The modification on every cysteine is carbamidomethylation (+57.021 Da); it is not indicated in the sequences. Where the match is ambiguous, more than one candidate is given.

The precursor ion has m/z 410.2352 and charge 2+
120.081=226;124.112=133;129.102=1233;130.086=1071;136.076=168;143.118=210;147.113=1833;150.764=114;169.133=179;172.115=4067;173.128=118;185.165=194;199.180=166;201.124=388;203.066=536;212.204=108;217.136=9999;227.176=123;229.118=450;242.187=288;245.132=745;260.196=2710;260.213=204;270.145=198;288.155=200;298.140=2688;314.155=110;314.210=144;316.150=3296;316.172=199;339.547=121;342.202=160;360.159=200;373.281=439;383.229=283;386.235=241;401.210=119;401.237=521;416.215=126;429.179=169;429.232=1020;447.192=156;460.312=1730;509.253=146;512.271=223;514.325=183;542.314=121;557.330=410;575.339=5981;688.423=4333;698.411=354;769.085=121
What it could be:
1. MIDSLLK 99%
Elemental formula: C36H66N8O11S | Monoisotopic mass: 818.4572 Da | Precursor mass error: -1.6 ppm | Intensity explained: 82% | Backbone bonds with an ion: 6 of 6 | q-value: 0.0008 | Precursor neutral mass: 818.456 Da
Peak identities:
a2	217.14
y5	575.34
y6	688.42
internal-IDS	316.15
y2	260.20
internal-IDS-18	298.14
y1	147.11
y4	460.31
y1-18	129.10
y1-17	130.09
internal-IDSL	429.23
b2	245.13
internal-DS	203.07
internal-ID	229.12
y3	373.28
y5-18	557.33
internal-SL	201.12
y2-18	242.19
b3	360.16
b4-18	429.18
internal-LL-28	199.18
b4	447.19
internal-SLL	314.21
internal-LL	227.18
internal-SL-28	173.13

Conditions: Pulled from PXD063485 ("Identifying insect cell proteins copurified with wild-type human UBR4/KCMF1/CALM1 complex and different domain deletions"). Species of origin: Trichoplusia ni. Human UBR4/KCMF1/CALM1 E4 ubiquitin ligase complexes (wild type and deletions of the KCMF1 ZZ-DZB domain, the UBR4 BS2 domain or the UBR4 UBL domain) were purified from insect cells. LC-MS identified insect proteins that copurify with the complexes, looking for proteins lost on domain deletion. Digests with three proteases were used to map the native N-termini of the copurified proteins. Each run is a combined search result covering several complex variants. Sample details: strain: High Five cells; material: purified recombinant human UBR4/KCMF1/CALM1 complex with copurified insect proteins; extract: HisTrap affinity and size-exclusion purification. Peptides were generated by digestion with trypsin. Which instrument and fragmentation? Orbitrap Exploris 480 and HCD.